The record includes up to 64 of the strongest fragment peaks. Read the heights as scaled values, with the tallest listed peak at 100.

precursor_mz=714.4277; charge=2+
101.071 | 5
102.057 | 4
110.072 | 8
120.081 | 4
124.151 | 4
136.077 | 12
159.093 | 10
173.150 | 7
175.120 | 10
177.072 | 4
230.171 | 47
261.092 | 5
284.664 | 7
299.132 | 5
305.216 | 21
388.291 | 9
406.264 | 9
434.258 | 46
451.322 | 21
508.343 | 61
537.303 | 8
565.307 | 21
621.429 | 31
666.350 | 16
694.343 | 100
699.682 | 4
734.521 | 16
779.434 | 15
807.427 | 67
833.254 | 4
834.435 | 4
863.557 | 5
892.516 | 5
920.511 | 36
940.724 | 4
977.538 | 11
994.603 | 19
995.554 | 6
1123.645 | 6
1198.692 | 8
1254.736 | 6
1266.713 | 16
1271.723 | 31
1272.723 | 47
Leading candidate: (+304.21)-EMELLGK(+304.21) - firm
Modified residues: a TMTpro tag on the N-terminus and a TMTpro tag on K7
Molecular formula: C51[13C]14H112N10[15N]4O18S
Matched intensity: 66%
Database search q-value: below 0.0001
Source protein: Autophagy-related protein 16-1 (Atg16l1, Q8C0J2)
Protein's organism: Mus musculus
Observed mass: 1426.841 Da
Order taken from the database: none
Assignments:
102.057  imm(E)
261.092  internal-ME
305.216  cleaved tag
406.264  a1
434.258  b1
451.322  y1
508.343  y2
537.303  a2
565.307  b2
621.429  y3
666.350  a3
694.343  b3
734.521  y4
779.434  a4
807.427  b4
863.557  y5
892.516  a5
920.511  b5
977.538  b6
994.603  y6

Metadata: Biological source: Mus musculus. Experimental condition: material: medial prefrontal cortex. Cleaved with trypsin. Spectra from Orbitrap Fusion Lumos.